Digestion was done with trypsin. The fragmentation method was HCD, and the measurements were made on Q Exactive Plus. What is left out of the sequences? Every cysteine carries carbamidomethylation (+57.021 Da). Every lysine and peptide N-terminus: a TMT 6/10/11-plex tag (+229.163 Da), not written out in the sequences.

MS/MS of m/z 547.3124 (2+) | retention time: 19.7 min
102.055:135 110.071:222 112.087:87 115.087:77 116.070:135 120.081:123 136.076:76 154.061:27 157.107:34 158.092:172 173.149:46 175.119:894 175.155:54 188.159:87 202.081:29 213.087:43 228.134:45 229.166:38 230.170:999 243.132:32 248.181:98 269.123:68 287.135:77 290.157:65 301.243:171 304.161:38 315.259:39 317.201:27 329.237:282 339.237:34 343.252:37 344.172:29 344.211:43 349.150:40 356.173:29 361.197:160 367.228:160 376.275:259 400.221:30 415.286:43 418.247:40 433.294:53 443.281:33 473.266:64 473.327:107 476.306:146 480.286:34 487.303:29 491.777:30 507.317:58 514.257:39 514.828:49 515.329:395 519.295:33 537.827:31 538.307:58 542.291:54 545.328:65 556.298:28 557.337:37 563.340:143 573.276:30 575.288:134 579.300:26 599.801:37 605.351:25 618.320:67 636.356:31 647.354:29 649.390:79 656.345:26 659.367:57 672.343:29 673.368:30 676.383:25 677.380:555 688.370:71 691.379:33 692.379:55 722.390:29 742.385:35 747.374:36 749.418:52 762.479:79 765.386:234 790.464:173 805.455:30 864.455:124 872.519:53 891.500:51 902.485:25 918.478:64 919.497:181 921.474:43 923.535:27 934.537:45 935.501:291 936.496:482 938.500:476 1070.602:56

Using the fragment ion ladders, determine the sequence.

Precursor m/z 547.3124 at 2+ works out to 1092.610 Da neutral mass.

In the y series, reading runs from the C-terminus and begins at water plus a proton (19.018):
y1 175.119: +156.101 = R
y2 304.161: +129.042 = E
y(n) 618.320: +314.159 = residues not identified by this step
y(n) 765.386: +147.066 = F
Step from the final y ion to the whole peptide (MH+): 328.23 = V with the terminal +229.16

b series, read from the N-terminus, starting from a proton (1.007):
b1 329.237: +328.230 = V with the terminal +229.16
b2 476.306: +147.069 = F
b3 563.340: +87.034 = S
b4 677.380: +114.040 = N
b5 790.464: +113.084 = L/I
b6 919.497: +129.033 = E
MH+ less water exceeds the last b ion by 156.11, corresponding to R

We match the spectrum to VFSNLER, calculated mass 1092.613 Da. The masses do not tell L from I, so that choice is not read from the ladders.

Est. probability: 98%
Identified fragments: intact tag = 230.170, y(1)+ = 175.119, b(4)+ = 677.380, b(1)+ = 329.237, y(6)+ = 765.386, b(6)+ = 919.497, b(5)+ = 790.464, y(1)-NH3+ = 158.092, a(1)+ = 301.243, b(2)+ = 476.306, b(3)+ = 563.340, imm E = 102.055, imm F = 120.081, imm R-NH3 = 112.087, a(4)+ = 649.390, y(2)-NH3+ = 287.135, y(5)+ = 618.320, b(3)-H2O+ = 545.328, precursor-H2O++ = 538.307, b(4)-H2O+ = 659.367, internal FSN = 349.150, y(4)-NH3+ = 514.257, y(2)+ = 304.161, y(6)-H2O+ = 747.374, y(1)-H2O+ = 157.107, y(3)-NH3+ = 400.221, b(6)-NH3+ = 902.485